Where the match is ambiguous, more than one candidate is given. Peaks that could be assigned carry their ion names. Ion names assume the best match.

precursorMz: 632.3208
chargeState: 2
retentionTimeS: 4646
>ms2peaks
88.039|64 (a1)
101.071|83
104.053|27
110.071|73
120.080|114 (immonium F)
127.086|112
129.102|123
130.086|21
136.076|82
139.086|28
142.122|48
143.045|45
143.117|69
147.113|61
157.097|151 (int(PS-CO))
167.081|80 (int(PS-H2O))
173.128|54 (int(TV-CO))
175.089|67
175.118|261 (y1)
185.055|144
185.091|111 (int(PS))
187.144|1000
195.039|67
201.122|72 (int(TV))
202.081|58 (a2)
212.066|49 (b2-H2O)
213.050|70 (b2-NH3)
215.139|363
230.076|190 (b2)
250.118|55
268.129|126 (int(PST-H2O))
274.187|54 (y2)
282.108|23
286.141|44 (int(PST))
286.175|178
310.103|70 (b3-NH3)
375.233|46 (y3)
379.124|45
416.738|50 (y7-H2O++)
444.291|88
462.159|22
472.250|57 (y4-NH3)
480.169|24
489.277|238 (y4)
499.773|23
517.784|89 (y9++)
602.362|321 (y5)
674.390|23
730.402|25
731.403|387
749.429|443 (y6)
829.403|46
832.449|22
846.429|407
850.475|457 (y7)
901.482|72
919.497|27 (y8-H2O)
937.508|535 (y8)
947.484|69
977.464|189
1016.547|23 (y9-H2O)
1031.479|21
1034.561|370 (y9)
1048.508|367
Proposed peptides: {"DNPSTFINTVR": 0.99}
Mods: none
Theoretical neutral mass: 1262.6255 Da
Precursor mass error: +1.2 ppm
Explained intensity: 48%
Bonds covered: 9 of 10
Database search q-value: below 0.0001
Taxon: Mytilus edulis
Measured neutral mass: 1262.627 Da

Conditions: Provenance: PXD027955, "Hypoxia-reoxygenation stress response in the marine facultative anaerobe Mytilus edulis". Taxonomy: Mytilus edulis. Recorded for this sample: material: digestive gland mitochondria; extract: phosphoprotein enrichment; treatment: normoxic control. Protease used: trypsin. The mass spectrometer was Q Exactive.